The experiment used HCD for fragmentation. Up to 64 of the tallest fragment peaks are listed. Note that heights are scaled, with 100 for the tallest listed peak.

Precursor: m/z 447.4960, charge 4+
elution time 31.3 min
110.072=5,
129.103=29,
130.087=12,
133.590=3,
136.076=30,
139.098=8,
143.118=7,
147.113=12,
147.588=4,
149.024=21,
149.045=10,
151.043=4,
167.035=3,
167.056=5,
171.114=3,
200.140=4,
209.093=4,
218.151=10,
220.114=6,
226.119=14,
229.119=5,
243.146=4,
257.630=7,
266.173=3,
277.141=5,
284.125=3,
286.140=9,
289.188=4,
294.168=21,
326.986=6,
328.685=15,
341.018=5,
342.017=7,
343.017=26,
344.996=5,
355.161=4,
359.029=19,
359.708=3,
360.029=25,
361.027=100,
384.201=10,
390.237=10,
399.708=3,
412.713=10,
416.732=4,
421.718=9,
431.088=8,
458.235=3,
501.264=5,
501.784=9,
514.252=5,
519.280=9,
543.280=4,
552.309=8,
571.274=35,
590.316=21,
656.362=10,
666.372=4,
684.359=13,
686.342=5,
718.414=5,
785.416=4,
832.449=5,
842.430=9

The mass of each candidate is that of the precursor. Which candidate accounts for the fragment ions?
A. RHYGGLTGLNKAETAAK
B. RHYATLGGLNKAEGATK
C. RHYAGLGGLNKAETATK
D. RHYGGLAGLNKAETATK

A, which is RHYGGLTGLNKAETAAK.

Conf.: 99%
Matched peaks: 147.113: y1, 218.151: y2, 289.188: y3, 390.237: y4, 519.280: y5, 590.316: y6, 718.414: y7, 359.708: y7 2+, 832.449: y8, 416.732: y8 2+, 501.784: y10 2+, 552.309: y11 2+, 294.168: b2, 147.588: b2 2+, 229.119: b3 2+, 514.252: b4, 257.630: b4 2+, 571.274: b5, 286.140: b5 2+, 684.359: b6, 785.416: b7, 842.430: b8, 421.718: b8 2+, 129.103: y1-H2O, 130.087: y1-NH3, 200.140: y2-H2O, 501.264: y5-H2O, 277.141: b2-NH3, 220.114: b3-H2O 2+, 384.201: b7-H2O 2+, 412.713: b8-H2O 2+, 266.173: a2, 543.280: a5, 656.362: a6, 143.118: int. GL-CO, 171.114: int. GL, 243.146: int. NK, 110.072: H immonium, 136.076: Y immonium